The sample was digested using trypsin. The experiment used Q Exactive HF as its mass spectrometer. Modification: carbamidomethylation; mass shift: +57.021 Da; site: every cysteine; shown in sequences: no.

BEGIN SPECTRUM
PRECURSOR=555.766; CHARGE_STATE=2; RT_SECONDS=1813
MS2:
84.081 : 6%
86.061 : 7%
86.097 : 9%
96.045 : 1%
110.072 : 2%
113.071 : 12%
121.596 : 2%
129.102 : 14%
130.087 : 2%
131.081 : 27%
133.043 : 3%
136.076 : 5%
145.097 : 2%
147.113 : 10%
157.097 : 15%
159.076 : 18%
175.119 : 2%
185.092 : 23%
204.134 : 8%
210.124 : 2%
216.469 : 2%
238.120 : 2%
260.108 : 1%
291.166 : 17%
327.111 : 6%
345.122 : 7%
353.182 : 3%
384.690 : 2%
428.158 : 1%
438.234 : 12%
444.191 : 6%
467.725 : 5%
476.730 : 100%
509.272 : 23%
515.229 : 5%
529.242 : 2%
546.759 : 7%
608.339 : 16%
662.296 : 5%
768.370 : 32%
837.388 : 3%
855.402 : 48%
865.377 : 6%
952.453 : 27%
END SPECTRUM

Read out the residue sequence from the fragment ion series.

Precursor m/z = 555.766, charge = 2+, neutral mass = 1109.517 Da.

y series, read from the C-terminus, starting from water plus a proton (19.018):
y1 147.113: +128.095 = K
y2 204.134: +57.021 = G
y3 291.166: +87.032 = S
y4 438.234: +147.068 = F
y5 509.272: +71.038 = A
y6 608.339: +99.067 = V
y7 768.370: +160.031 = C(+57.02)
y8 855.402: +87.032 = S
y9 952.453: +97.051 = P
From the final y ion to the whole peptide (MH+): 158.07 = a gap (could be A + S, or G + T, in either order)

These singly charged ions give only part of the sequence: {158.07}PSCVAFSGK.

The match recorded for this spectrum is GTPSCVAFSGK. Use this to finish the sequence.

- GT: calculated 158.069, observed 158.07
Its calculated mass is 1109.518 Da, and the precursor gives 1109.517.

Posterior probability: 99%
Labelled peaks:
| m/z | ion |
|---|---|
| 476.730 | y9^2 |
| 855.402 | y8 |
| 768.370 | y7 |
| 131.081 | a2 |
| 952.453 | y9 |
| 185.092 | int. PS |
| 509.272 | y5 |
| 159.076 | b2 |
| 291.166 | y3 |
| 608.339 | y6 |
| 157.097 | int. PS-CO |
| 129.102 | y1-H2O |
| 438.234 | y4 |
| 147.113 | y1 |
| 204.134 | y2 |
| 345.122 | int. PSC |
| 546.759 | precursor-H2O^2 |
| 444.191 | int. PSCV |
| 327.111 | int. PSC-H2O |
| 84.081 | immonium K-NH3 |
| 662.296 | int. PSCVAF |
| 515.229 | int. PSCVA |
| 467.725 | y9-H2O^2 |
| 837.388 | y8-H2O |
| 133.043 | immonium C(cam) |
| 130.087 | y1-NH3 |
| 238.120 | b3-H2O |
| 384.690 | y7^2 |
| 260.108 | int. CV |